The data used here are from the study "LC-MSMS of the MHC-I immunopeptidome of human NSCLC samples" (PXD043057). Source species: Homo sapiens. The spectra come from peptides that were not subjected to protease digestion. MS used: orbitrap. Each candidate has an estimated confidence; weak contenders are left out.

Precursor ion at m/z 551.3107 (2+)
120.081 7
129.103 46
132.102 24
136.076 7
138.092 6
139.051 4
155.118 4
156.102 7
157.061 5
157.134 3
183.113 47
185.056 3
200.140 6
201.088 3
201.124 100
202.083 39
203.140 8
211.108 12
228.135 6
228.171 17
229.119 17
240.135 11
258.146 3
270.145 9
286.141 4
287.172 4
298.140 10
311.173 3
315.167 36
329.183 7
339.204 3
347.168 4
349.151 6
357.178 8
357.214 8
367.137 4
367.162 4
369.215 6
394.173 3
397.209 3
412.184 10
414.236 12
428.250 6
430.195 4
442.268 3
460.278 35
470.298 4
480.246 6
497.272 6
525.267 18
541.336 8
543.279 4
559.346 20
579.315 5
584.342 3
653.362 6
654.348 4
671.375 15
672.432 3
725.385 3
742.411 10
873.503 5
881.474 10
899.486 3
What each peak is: 201.124: a2, 202.083: SN internal, 315.167: SNI internal, 460.278: y4, 132.102: y1, 559.346: y5, 525.267: b5-H2O, 228.171: VK internal, 229.119: b2, 211.108: b2-H2O, 414.236: VSNI internal, 240.135: KE-H2O internal, 881.474: b8-H2O, 298.140: b3-H2O, 412.184: b4-H2O, 357.214: VKE internal, 541.336: y5-H2O, 203.140: y2, 329.183: KEA internal, 200.140: NI-CO internal, 228.135: NI internal, 428.250: y8-H2O(2+), 873.503: y8, 543.279: b5, 470.298: IVKE internal, 430.195: b4, 899.486: b8, 201.088: EA internal, 311.173: KEA-H2O internal, 672.432: y6, 442.268: y4-H2O, 258.146: KE internal, 339.204: VKE-H2O internal
Hits:
1. EVSNIVKEAI, near certain
Molecular formula: C48H84N12O17
Error: -0.8 ppm
Share of listed intensity explained: 65%
Taxon: Homo sapiens
Neutral mass: 1100.607 Da